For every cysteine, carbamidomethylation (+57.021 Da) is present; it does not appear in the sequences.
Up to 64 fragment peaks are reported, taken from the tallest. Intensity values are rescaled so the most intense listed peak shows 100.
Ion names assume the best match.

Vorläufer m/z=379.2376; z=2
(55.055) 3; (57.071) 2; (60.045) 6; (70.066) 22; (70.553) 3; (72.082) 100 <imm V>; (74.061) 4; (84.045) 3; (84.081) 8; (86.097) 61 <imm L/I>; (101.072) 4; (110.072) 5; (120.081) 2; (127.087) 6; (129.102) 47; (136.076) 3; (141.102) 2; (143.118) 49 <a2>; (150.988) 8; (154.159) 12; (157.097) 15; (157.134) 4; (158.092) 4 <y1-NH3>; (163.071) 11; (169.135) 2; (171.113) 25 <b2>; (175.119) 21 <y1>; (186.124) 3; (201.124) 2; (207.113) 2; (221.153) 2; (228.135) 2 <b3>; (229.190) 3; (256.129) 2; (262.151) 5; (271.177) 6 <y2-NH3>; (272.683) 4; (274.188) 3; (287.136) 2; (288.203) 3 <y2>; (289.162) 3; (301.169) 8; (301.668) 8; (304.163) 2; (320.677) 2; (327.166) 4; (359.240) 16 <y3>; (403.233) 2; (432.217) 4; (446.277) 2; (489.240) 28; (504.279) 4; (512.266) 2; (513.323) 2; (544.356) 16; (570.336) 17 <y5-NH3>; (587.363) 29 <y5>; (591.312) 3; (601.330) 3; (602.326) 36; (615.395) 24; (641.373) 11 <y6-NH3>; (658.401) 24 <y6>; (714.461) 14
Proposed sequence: VAGK[Carbamyl]ALR - probable, 90%
PTMs: carbamylation on K4; Chemical formula: C32H60N12O9; Intensity explained: 50%; Bonds covered: 6 of 6

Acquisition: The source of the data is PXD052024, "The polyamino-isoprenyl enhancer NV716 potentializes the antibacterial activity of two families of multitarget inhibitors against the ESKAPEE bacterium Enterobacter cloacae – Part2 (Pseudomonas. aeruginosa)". The sample analysed here came from Pseudomonas aeruginosa BWHPSA046. Sample details: strain: PAO1; material: total cell lysate; extract: streptavidin enrichment of desthiobiotin-clicked proteins. enzyme=trypsin. The data come from Q Exactive Plus. The software merged each recognised isotope cluster into one peak at charge 1.